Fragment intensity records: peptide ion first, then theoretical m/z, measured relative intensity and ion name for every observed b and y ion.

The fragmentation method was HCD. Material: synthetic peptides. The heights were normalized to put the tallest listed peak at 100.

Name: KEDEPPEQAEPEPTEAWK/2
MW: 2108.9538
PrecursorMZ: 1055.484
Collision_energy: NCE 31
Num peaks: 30
147.113 21 y1+
258.145 6 b2+
333.192 55 y2+
373.172 29 b3+
404.229 34 y3+
502.214 52 b4+
533.272 11 y4+
599.267 19 b5+
634.320 6 y5+
690.302 4 b12++
731.372 75 y6+
756.354 4 y13++
789.352 4 b14++
804.881 100 y14++
825.362 25 b7+
860.415 5 y7+
889.392 7 b16++
953.421 16 b8+
957.468 86 y8+
1024.458 19 b9+
1086.510 15 y9+
1153.501 57 b10+
1157.547 29 y10+
1285.606 10 y11+
1379.596 24 b12+
1511.701 25 y13+
1608.754 57 y14+
1737.797 6 y15+
1777.776 12 b16+
1852.824 5 y16+

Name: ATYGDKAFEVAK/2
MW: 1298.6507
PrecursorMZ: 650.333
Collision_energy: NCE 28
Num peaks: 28
147.113 33 y1+
173.092 17 b2+
218.150 41 y2+
317.218 17 y3+
393.177 3 b4+
396.734 2 y7++
446.261 7 y4+
454.248 3 y8++
482.759 16 y9++
492.227 5 b9++
508.204 5 b5+
541.761 2 b10++
564.290 100 y10++
577.280 1 b11++
593.329 11 y5+
614.814 46 y11++
636.299 5 b6+
664.366 22 y6+
707.336 10 b7+
792.461 15 y7+
854.404 7 b8+
907.488 11 y8+
964.510 40 y9+
983.447 24 b9+
1082.515 15 b10+
1127.573 27 y10+
1153.552 10 b11+
1228.621 1 y11+

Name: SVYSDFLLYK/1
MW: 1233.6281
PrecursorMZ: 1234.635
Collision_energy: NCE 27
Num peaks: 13
310.176 11 y2+
350.171 4 b3+
423.260 52 y3+
536.344 42 y4+
552.230 19 b5+
683.413 70 y5+
699.298 56 b6+
798.440 21 y6+
812.383 100 b7+
885.472 25 y7+
925.467 71 b8+
1048.535 28 y8+
1088.530 33 b9+

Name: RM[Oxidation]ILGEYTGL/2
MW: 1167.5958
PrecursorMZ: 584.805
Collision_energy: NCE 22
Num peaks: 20
132.102 18 y1+
189.123 79 y2+
290.171 53 y3+
304.144 1 b2+
358.692 2 b6++
417.228 9 b3+
440.223 17 b7++
453.234 20 y4+
490.747 59 b8++
519.258 16 b9++
530.312 26 b4+
582.277 2 y5+
587.333 6 b5+
639.298 8 y6+
716.376 50 b6+
752.383 6 y7+
865.467 2 y8+
879.439 100 b7+
980.487 84 b8+
1037.508 40 b9+